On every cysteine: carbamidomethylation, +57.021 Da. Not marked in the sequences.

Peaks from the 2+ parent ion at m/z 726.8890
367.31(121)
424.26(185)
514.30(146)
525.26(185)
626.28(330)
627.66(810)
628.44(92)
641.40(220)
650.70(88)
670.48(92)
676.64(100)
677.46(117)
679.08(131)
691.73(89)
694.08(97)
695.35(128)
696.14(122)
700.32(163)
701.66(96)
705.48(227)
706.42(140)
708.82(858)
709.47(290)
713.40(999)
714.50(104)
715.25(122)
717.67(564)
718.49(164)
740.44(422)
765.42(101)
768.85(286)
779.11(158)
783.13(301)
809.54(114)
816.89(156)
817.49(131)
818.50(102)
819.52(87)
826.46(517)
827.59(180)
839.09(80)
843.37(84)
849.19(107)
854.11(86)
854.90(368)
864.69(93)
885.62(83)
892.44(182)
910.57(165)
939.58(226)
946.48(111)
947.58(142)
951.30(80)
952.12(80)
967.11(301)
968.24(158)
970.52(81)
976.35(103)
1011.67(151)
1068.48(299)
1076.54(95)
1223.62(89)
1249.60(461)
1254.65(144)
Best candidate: VVWEILSTTGYGK
P(correct): 99%
Mods: none; Theoretical neutral mass: 1451.7660 Da; Mass error: -1.8 ppm; Share of listed intensity explained: 46%; Backbone bonds with an ion: 9 of 12; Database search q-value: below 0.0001; Neutral mass: 1451.763 Da
Explained peaks: 367.31 = y3 or b3-18; 424.26 = y4; 514.30 = b4; 525.26 = y5; 626.28 = y6; 627.66 = y11^2; 677.46 = y12^2; 695.35 = y7-18; 713.40 = y7; 714.50 = y7+i; 717.67 = precursor-18^2; 740.44 = b6; 826.46 = y8; 910.57 = b8-18; 939.58 = y9; 1011.67 = b9-18; 1068.48 = y10 or b10-18; 1249.60 = b11; 1254.65 = y11

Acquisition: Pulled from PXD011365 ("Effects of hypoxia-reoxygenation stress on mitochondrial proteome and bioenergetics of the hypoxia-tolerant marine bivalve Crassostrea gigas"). Sample organism: Magallana gigas. Conditions of this sample: material: gill mitochondria; extract: phosphoprotein-enriched mitochondrial proteins. The proteins had been digested by trypsin. Fragment m/z values are accurate only to about 0.5.